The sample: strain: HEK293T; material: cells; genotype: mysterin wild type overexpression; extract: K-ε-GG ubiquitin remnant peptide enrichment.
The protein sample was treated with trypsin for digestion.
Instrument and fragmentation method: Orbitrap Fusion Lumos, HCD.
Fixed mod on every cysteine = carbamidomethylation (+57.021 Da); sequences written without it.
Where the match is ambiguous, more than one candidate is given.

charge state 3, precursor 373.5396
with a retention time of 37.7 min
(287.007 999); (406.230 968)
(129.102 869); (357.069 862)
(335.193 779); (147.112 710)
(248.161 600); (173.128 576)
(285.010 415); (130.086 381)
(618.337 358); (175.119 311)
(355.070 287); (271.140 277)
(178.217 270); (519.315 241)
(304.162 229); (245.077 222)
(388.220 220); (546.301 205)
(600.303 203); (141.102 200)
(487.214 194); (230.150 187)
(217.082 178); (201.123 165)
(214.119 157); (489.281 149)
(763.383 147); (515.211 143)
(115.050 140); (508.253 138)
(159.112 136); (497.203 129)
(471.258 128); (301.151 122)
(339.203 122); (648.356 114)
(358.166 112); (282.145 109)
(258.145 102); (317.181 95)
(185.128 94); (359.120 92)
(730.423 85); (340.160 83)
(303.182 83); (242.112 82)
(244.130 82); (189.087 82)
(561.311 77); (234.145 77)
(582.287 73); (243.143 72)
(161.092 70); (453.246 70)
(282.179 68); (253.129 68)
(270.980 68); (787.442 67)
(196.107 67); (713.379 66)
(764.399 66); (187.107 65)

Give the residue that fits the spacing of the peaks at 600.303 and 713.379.
The gap comes to 113.076. The residue that fits is leucine or isoleucine (L/I), residue mass 113.084.

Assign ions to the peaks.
{"y(1)": 147.112, "y(2)": 248.161, "y(3)": 335.193, "y(4)": 406.230, "y(5)": 519.315, "y(6)": 648.356, "y(7)": 763.383, "b(3)": 471.258, "b(4)": 600.303, "b(5)": 713.379, "y(1)-18": 129.102, "y(1)-17": 130.086, "y(2)-18": 230.150, "y(3)-18": 317.181, "y(4)-18": 388.220, "b(2)-17": 339.203, "b(3)-18": 453.246, "b(4)-18": 582.287, "int K[GG]DE": 487.214}

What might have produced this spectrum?
LK[GG]DELASTK
Certainty: almost certain, 99%